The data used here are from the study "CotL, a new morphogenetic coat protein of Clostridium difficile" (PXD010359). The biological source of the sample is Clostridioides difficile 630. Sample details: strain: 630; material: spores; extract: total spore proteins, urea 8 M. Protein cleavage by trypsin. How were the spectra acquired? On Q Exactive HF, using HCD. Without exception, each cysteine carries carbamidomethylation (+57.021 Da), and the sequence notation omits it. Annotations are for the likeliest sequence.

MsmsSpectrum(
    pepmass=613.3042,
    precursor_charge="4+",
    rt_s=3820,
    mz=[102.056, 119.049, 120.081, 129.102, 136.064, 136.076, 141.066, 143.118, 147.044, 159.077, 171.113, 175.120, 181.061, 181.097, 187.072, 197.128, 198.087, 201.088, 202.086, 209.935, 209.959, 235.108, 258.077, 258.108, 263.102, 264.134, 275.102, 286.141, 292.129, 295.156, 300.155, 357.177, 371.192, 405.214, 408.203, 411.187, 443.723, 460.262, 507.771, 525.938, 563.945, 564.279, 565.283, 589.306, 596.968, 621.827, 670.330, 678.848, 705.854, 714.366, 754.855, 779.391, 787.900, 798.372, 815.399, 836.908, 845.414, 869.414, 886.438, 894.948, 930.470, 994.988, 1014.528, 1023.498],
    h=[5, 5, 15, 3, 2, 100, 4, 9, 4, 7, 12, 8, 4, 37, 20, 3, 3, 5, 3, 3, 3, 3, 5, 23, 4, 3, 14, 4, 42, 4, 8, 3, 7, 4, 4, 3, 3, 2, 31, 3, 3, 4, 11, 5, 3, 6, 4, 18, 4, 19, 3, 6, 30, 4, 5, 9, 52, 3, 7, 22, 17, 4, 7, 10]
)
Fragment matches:
175.120 y(1) +R
460.262 y(3) +RE
589.306 y(4) +E
295.156 y(4)(2+)
815.399 y(6) +PE
408.203 y(6)(2+)
886.438 y(7) +A
443.723 y(7)(2+)
1014.528 y(8) +K
507.771 y(8)(2+)
565.283 y(9)(2+) +D
621.827 y(10)(2+) +I
678.848 y(11)(2+) +N
714.366 y(12)(2+) +A
787.900 y(13)(2+) +F
845.414 y(14)(2+) +D
563.945 y(14)(3+)
894.948 y(15)(2+) +V
596.968 y(15)(3+)
930.470 y(16)(2+) +A
994.988 y(17)(2+) +E
292.129 b(2) +YQ
405.214 b(3) +L
798.372 y(6)-NH3
869.414 y(7)-NH3
670.330 y(11)-NH3(2+)
705.854 y(12)-NH3(2+)
779.391 y(13)-NH3(2+)
836.908 y(14)-NH3(2+)
275.102 b(2)-NH3
264.134 a(2)
143.118 internal LG-CO
159.077 internal GE-CO
171.113 internal LG
187.072 internal GE
201.088 internal EA
235.108 internal DF-CO
258.108 internal GEA
263.102 internal DF
286.141 internal AVD
300.155 internal LGE
357.177 internal GEAV
371.192 internal LGEA
102.056 imm. E
120.081 imm. F
136.076 imm. Y
564.279 y(14)(3+)+i
Ranked matches:
#1 YQLGEAVDFANIDKAPEERER (0.99)
Elemental formula: C106H164N30O37 | Calculated monoisotopic mass: 2449.1874 Da | Precursor error: +0.1 ppm | Explained intensity: 86% | Backbone bonds with an ion: 17 of 20 | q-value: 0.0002 | Measured neutral mass: 2449.188 Da | Stretches of unproven order: Y1-Q2, P16-E17, R19-E20